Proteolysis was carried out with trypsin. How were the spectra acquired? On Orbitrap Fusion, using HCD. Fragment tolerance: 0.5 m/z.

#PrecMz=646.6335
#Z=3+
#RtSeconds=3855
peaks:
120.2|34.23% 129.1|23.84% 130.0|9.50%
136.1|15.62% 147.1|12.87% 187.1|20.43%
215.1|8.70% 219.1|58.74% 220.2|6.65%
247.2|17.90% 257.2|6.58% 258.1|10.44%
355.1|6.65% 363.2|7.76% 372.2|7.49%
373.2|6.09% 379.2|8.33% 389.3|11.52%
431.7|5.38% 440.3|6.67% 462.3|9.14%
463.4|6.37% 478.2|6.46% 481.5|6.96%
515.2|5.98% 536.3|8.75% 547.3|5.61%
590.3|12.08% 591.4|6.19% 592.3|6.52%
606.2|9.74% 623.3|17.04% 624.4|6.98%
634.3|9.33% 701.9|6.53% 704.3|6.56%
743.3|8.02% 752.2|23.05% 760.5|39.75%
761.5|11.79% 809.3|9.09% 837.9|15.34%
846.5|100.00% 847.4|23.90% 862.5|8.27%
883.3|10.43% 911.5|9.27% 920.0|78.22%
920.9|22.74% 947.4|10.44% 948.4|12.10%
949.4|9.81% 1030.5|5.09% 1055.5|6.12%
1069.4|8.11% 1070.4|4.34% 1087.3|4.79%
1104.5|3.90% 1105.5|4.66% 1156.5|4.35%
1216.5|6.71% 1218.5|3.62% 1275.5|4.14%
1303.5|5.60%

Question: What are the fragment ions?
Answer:
| m/z | ion |
|---|---|
| 120.2 | imm F |
| 129.1 | y1-H2O+ |
| 147.1 | y1+ |
| 219.1 | a2+ |
| 247.2 | b2+ |
| 257.2 | y2-H2O+ |
| 258.1 | y2-NH3+ |
| 389.3 | y3+ |
| 536.3 | y4+ |
| 606.2 | y5-NH3+ |
| 623.3 | y5+ |
| 624.4 | y5+ 13C |
| 701.9 | b12++ |
| 704.3 | b6+ |
| 743.3 | b7-H2O+ |
| 752.2 | y6+ |
| 760.5 | y12++ |
| 809.3 | y13-NH3++ or y13-H2O++ |
| 837.9 | y14-NH3++ or y14-H2O++ |
| 846.5 | y14++ |
| 883.3 | y7+ |
| 920.0 | y15++ |
| 1030.5 | y8+ |
| 1055.5 | b9+ |
| 1216.5 | y10-H2O+ |

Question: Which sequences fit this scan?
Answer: VFGDERGFFMESFNQK
Conf.: high

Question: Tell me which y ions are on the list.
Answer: y1, y3, y4, y5, y6, y7, y8, y12, y14 and y15.

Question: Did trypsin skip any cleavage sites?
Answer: 1 found, after R6.

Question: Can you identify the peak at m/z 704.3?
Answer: mz=704.3; ion=b6+; description=the first 6 residues (VFGDER), charge 1+